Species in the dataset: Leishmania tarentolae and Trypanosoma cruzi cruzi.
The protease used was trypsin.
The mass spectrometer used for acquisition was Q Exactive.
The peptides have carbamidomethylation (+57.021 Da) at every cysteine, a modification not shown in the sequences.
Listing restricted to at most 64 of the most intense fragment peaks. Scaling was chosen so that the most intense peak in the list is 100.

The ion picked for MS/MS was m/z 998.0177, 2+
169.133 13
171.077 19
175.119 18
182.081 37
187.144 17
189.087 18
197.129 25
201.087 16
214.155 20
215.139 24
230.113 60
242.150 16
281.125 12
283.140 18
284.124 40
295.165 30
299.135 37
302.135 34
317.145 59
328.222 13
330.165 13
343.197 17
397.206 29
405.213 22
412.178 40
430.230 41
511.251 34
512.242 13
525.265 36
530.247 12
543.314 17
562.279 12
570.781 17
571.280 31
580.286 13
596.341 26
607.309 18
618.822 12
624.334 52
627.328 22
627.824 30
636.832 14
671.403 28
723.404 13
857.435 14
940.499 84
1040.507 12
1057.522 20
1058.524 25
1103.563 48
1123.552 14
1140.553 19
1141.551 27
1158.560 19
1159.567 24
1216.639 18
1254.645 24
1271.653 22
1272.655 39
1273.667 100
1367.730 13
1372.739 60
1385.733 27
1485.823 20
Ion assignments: 182.08 is y1, 201.09 is b2, 284.12 is b3-H2O, 295.17 is y2, 299.14 is internal STQ-H2O, 302.14 is b3, 317.15 is internal STQ, 328.22 is internal ITL, 330.17 is internal TID, 343.20 is internal TQI, 397.21 is b4-H2O, 405.21 is y3-H2O, 430.23 is internal LSTQ, 530.25 is b5, 570.78 is b11-H2O++, 627.33 is b12-H2O++, 627.82 is b12-H2O++ isotope, 1057.52 is b10, 1058.52 is b10 isotope, 1140.55 is b11-H2O, 1158.56 is b11, 1159.57 is b11 isotope, 1271.65 is b12
Interpretation: EATIDGKDNITLLSTQIY (0.90)
Mods: none
Chemical formula: C87H143N21O32
Calculated mass: 1994.0208 Da
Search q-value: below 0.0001
Species: Leishmania tarentolae
Neutral mass: 1994.021 Da